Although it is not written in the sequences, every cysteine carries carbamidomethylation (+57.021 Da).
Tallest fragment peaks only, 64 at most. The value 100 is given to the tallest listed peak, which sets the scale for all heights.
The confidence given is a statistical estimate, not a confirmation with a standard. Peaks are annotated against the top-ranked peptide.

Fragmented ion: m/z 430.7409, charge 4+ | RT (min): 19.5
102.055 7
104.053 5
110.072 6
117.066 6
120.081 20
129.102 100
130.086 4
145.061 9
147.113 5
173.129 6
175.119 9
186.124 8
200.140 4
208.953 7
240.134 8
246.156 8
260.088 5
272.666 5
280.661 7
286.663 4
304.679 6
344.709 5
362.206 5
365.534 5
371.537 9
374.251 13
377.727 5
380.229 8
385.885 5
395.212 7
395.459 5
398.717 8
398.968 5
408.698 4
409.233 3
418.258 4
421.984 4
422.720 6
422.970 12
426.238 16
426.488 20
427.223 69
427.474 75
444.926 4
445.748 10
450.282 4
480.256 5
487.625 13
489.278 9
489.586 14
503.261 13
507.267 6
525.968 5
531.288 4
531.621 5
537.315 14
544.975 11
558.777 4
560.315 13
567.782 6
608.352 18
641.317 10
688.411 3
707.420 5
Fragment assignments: immonium H 110.072, a2 117.066, immonium F 120.081, y1-H2O 129.102, y1-NH3 130.086, b2 145.061, y1 147.113, b3 260.088, y5(2+) 304.679, b10(3+) 371.537, b11(3+) 395.212, y7(2+) 418.258, p-H2O(4+) 426.238, p-NH3(4+) 426.488, y3 450.282, y12(3+) 487.625, b9(2+) 507.267, y13(3+) 525.968, y4 537.315, y14(3+) 544.975, y5 608.352, y6 707.420
Interpretation: SGDHRGKFKVASFRK - secure, 99%
PTMs: none; Theoretical neutral mass: 1718.9329 Da; Matched intensity: 41%; Bond coverage: 9 of 14; Protein match: Phosphatidylethanolamine-binding protein 1 (PEBP1, P30086); Location: 142-156; Species: Homo sapiens; Order not fixed by the main ion series: H4-F8, F13-R14
Likely also present: EKGKFEDMAKADKAR/4 at m/z 431.73, with y1 175.119, y2 246.156, y3 374.251, y4 489.278, y5 560.315, y6 688.411

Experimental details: The sample under study is from Homo sapiens. Proteins were proteolysed with trypsin. The spectra were recorded with HCD fragmentation.